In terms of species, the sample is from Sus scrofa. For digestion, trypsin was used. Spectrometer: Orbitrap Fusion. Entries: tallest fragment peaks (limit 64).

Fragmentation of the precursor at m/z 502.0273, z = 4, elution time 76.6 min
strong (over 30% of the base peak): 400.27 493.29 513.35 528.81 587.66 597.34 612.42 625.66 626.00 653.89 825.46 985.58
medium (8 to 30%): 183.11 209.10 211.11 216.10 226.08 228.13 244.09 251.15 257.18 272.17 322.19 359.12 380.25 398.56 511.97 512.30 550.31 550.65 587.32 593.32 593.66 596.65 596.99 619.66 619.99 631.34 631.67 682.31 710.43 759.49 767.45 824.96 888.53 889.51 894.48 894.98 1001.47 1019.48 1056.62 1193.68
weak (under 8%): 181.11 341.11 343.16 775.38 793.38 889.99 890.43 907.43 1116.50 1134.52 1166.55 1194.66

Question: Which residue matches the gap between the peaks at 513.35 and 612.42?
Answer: The residue mass of valine (V) is 99.07, which matches the gap of 99.07.

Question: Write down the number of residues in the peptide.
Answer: Length: 17 residues.

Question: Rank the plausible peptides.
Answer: LNEDNLLHAPEFVIKPR
Estimated probability: 99%

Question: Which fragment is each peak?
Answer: 181.11: internal HA-CO, 209.10: internal HA, 211.11: b2-NH3, 216.10: internal NE-CO, 226.08: internal NE-H2O, 228.13: b2, 244.09: internal NE, 251.15: internal LH, 257.18: y4 2+, 272.17: y2, 322.19: internal LHA, 341.11: internal NED-H2O, 343.16: internal DNL, 359.12: internal NED, 380.25: y6 2+, 398.56: y10 3+, 400.27: y3, 493.29: y8 2+, 511.97: y13 3+, 512.30: y13 3+ M+1, 513.35: y4, 528.81: y9 2+, 550.31: y14 3+, 550.65: y14 3+ M+1, 593.32: y15 3+, 593.66: y15 3+ M+1, 597.34: y10 2+, 612.42: y5, 631.34: y16 3+, 631.67: y16 3+ M+1, 653.89: y11 2+, 682.31: b6-NH3, 710.43: y12 2+, 759.49: y6, 767.45: y13 2+, 824.96: y14 2+, 825.46: y14 2+ M+1, 888.53: y7, 985.58: y8, 1056.62: y9, 1193.68: y10

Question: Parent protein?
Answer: Myomesin-1 (MYOM1, A0A480KXA1), residues 236 to 252 (shared; other genes: 2).